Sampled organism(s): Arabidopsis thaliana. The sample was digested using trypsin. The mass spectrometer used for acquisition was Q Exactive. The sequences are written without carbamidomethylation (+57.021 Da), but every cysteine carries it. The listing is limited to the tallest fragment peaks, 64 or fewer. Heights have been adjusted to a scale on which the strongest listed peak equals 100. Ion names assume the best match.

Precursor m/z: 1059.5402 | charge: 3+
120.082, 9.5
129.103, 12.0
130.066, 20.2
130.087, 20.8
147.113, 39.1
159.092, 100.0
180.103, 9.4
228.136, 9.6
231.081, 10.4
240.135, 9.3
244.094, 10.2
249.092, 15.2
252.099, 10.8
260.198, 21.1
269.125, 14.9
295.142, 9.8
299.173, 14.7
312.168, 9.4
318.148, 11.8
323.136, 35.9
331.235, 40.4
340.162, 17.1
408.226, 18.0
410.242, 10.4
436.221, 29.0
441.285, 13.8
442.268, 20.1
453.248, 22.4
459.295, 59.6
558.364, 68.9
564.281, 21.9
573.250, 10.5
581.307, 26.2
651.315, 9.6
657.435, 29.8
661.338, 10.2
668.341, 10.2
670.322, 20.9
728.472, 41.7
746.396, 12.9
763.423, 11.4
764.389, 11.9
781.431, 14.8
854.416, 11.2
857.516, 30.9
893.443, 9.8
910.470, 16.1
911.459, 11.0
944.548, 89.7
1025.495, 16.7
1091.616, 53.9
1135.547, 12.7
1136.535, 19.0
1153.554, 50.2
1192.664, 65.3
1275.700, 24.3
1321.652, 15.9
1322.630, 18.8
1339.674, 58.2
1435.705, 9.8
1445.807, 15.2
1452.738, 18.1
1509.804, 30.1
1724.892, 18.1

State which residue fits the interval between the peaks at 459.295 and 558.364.
The residue matching the gap of 99.069 is valine (V), residue mass 99.068.

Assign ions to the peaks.
147.11 = y(1) +K; 260.20 = y(2) +I; 331.24 = y(3) +A; 459.30 = y(4) +Q; 558.36 = y(5) +V; 657.44 = y(6) +V; 728.47 = y(7) +A; 857.52 = y(8) +E; 944.55 = y(9) +S; 1091.62 = y(10) +F; 1192.66 = y(11) +T; 1509.80 = y(14) +GLM[Oxidation]; 1724.89 = y(17) +GSA; 269.13 = b(3) +NGP; 340.16 = b(4) +A; 453.25 = b(5) +L; 581.31 = b(6) +Q; 668.34 = b(7) +S; 781.43 = b(8) +I; 910.47 = b(9) +E; 1025.50 = b(10) +D; 1153.55 = b(11) +Q; 1452.74 = b(13) +WL; 129.10 = y(1)-18; 130.09 = y(1)-17; 441.29 = y(4)-18; 442.27 = y(4)-17; 1275.70 = y(12)-64; 1445.81 = y(14)-64; 746.40 = y(14)-18^2+; 252.10 = b(3)-17; 323.14 = b(4)-17; 436.22 = b(5)-17; 564.28 = b(6)-17; 651.32 = b(7)-17; 763.42 = b(8)-18; 764.39 = b(8)-17; 893.44 = b(9)-17; 1135.55 = b(11)-18; 1136.54 = b(11)-17; 1435.71 = b(13)-17; 312.17 = a(4); 228.14 = internal VQ; 231.08 = internal M[Oxidation]T-18; 244.09 = internal DQ; 249.09 = internal M[Oxidation]T; 299.17 = internal VQA; 318.15 = internal GLM[Oxidation]; 410.24 = internal PALQ; 120.08 = imm F; 159.09 = imm W

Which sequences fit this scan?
{"NGPALQSIEDQWLGSAGLM[Oxidation]TFSEAVVQAIK": 0.99}

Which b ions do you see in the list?
b3, b4, b5, b6, b7, b8, b9, b10, b11 and b13.